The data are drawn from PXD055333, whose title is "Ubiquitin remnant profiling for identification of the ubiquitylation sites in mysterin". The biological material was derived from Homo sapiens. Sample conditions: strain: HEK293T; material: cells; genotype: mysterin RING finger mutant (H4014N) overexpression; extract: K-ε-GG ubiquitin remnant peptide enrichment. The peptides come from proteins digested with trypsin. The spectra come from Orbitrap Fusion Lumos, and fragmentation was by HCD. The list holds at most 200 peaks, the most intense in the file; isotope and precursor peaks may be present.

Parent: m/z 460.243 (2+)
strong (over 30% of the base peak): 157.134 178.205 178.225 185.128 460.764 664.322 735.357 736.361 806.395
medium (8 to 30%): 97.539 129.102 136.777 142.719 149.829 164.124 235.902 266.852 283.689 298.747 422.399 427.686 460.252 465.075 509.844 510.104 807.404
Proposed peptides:
* IAASK[GG]C[Carbamidomethyl]R - 0.98
Modifications: a diglycine remnant of ubiquitin on K5 and carbamidomethylation on C6
Elemental formula: C36H66N14O12S
Share of listed intensity explained: 45%
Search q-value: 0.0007
Matched peaks: 735.357 [y5], 806.395 [y6], 185.128 [b2], 736.361 [y5 iso1], 664.322 [y4], 157.134 [a2], 807.404 [y6 iso1]